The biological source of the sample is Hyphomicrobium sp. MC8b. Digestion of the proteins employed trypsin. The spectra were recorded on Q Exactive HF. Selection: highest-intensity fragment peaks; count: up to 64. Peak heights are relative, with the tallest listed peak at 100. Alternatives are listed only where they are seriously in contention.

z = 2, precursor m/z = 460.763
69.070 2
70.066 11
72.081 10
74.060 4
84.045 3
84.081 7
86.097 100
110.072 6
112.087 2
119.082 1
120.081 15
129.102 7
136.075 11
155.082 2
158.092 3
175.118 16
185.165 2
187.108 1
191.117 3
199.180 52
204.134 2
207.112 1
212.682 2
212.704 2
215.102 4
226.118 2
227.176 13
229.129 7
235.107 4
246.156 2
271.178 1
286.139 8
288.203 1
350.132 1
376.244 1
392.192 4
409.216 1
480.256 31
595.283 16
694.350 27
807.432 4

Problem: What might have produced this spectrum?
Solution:
- LIVDAYAR [99%]

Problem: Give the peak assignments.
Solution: 175.118 [y1 +R], 246.156 [y2 +A], 409.216 [y3 +Y], 480.256 [y4 +A], 595.283 [y5 +D], 694.350 [y6 +V], 807.432 [y7 +I], 227.176 [b2 +LI], 158.092 [y1-NH3], 229.129 [y2-NH3], 392.192 [y3-NH3], 199.180 [a2], 187.108 [VD-CO internal], 207.112 [AY-CO internal], 215.102 [VD internal], 235.107 [AY internal], 286.139 [VDA internal], 350.132 [DAY internal], 72.081 [Imm-V], 86.097 [Imm-L/I], 112.087 [Imm-R-NH3], 136.075 [Imm-Y]

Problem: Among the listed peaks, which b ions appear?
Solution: b2.

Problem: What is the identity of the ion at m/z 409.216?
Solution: The ion y3 gives the peak at m/z 409.216; it corresponds to the last 3 residues (YAR), charge 1+.

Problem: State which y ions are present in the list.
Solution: y1, y2, y3, y4, y5, y6 and y7.